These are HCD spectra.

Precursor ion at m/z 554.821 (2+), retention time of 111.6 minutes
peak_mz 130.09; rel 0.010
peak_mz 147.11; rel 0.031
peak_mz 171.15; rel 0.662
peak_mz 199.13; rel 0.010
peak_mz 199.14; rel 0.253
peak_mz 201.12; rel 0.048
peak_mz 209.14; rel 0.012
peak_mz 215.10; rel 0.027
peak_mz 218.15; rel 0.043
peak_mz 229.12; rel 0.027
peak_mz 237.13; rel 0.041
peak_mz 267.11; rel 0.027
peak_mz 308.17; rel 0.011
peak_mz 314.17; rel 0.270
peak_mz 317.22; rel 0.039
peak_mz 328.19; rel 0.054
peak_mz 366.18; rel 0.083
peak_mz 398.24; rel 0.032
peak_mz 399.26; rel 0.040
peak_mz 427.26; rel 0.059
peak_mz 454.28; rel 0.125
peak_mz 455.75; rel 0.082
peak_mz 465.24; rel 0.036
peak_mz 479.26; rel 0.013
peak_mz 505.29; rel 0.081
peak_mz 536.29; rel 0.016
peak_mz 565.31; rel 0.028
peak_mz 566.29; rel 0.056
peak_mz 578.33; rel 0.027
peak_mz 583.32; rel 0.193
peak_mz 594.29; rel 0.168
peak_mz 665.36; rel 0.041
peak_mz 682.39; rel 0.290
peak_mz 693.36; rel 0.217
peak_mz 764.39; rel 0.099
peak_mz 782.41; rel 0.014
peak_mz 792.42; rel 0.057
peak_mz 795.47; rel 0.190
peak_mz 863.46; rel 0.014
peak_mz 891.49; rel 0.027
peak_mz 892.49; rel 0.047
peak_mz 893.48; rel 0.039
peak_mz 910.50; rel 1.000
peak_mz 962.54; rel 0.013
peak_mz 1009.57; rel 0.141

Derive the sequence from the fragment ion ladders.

For the precursor at m/z 554.821 in charge state 2+, the neutral mass is 1107.627 Da.

Here is the y series, read from the C-terminus and starting from water plus a proton (19.018):
y1 147.11: +128.09 = K
y2 218.15: +71.04 = A
y3 317.22: +99.07 = V
y4 454.28: +137.06 = H
y5 583.32: +129.04 = perhaps E
y6 682.39: +99.07 = V
y7 795.47: +113.08 = L/I
y8 910.50: +115.03 = D
y9 1009.57: +99.07 = V
Beyond the last y ion, up to the whole peptide (MH+): 99.06 = V

b series, reading in from the N-terminus, initial value a proton (1.007):
b2 199.14: +198.13 = perhaps V + V
b3 314.17: +115.03 = D
b4 427.26: +113.09 = L/I
b? 792.42: +365.16 = a gap, not read here
b? 891.49: +99.07 = V
MH+ minus water minus the last b ion: 199.13 = tentatively A + K, order unknown

So far the sequence reads VVDLV{129.04}HVAK, with masses in place of the unread parts. L stands for leucine or isoleucine, which have the same mass.

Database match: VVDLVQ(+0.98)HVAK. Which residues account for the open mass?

129.04 Da is Q(+0.98), whose residues add up to 129.043.
Calculated mass 1107.629 Da; observed 1107.627 Da.

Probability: 99%
Ion assignments: 147.11 y1+, 218.15 y2+, 317.22 y3+, 454.28 y4+, 583.32 y5+, 682.39 y6+, 795.47 y7+, 398.24 y7++, 910.50 y8+, 455.75 y8++, 1009.57 y9+, 505.29 y9++, 199.14 b2+, 314.17 b3+, 427.26 b4+, 792.42 b7+, 891.49 b8+, 130.09 y1-NH3+, 201.12 y2-NH3+, 566.29 y5-NH3+, 665.36 y6-NH3+, 892.49 y8-H2O+, 171.15 a2+, 399.26 a4+, 209.14 int. HV-CO, 215.10 int. VD, 229.12 int. DL, 237.13 int. HV, 267.11 int. Q(+0.98)H, 308.17 int. HVA, 328.19 int. VDL, 366.18 int. VQ(+0.98)H, 465.24 int. VQ(+0.98)HV, 479.26 int. LVQ(+0.98)H